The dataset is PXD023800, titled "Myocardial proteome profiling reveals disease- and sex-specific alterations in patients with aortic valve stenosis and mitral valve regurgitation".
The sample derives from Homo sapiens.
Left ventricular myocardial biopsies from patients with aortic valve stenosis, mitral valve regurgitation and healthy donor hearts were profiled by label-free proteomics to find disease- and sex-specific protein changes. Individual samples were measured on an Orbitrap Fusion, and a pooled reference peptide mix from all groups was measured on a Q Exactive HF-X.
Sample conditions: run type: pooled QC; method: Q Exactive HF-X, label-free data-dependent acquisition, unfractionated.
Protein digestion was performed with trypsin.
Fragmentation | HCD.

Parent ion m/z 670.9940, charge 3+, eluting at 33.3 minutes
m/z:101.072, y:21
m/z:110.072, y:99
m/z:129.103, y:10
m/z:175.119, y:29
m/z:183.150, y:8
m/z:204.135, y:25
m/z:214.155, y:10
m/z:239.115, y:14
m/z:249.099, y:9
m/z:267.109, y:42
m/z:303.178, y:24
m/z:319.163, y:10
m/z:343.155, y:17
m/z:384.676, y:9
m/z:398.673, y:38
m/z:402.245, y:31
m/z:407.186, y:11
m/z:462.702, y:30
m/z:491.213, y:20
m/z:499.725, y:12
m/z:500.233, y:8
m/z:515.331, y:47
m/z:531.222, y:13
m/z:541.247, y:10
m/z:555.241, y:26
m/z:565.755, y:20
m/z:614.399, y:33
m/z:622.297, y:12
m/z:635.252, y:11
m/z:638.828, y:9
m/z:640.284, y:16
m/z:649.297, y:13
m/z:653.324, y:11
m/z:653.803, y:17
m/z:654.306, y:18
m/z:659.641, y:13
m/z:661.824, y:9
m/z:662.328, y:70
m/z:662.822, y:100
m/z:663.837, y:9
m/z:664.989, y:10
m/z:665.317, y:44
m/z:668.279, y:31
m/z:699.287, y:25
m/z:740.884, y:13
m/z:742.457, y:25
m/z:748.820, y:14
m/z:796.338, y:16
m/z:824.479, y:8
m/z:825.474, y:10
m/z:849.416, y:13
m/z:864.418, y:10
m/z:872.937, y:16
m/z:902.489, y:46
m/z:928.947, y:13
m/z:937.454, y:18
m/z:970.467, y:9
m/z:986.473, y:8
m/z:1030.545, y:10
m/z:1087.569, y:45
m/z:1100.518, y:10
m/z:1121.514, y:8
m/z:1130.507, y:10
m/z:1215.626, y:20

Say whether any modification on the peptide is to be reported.
Yes, it is modified: carbamidomethylation on C10.

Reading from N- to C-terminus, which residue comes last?
Arginine (R).

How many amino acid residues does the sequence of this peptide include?
Length: 16 residues.

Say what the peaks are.
175.119 -> y1 +R | 303.178 -> y2 +Q | 402.245 -> y3 +V | 515.331 -> y4 +L | 614.399 -> y5 +V | 742.457 -> y6 +Q | 902.489 -> y7 +C[Carbamidomethyl] | 1030.545 -> y8 +Q | 1087.569 -> y9 +G | 1215.626 -> y10 +Q | 740.884 -> y12++ +HQ | 872.937 -> y14++ +TY | 937.454 -> y15++ +E | 267.109 -> b2 +HE | 531.222 -> b4 +TY | 668.279 -> b5 +H | 796.338 -> b6 +Q | 398.673 -> b6++ | 462.702 -> b7++ +Q | 491.213 -> b8++ +G | 555.241 -> b9++ +Q | 635.252 -> b10++ +C[Carbamidomethyl] | 699.287 -> b11++ +Q | 748.820 -> b12++ +V | 663.837 -> y11-NH3++ | 864.418 -> y14-NH3++ | 928.947 -> y15-NH3++ | 249.099 -> b2-H2O | 239.115 -> a2 | 640.284 -> a5 | 664.989 -> p-H2O+++ | 665.317 -> p-NH3+++ | 101.072 -> imm. Q | 110.072 -> imm. H

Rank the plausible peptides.
HETYHQQGQC[Carbamidomethyl]QVLVQR, 99%

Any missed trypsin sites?
No, none.

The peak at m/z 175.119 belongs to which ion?
m/z 175.119 is labelled y1, which refers to the last residue (R), charge 1+.

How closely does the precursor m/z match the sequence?
Error in ppm: +5.6 (calculated m/z 670.9903).

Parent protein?
Telethonin (TCAP, O15273), residues 48 to 63.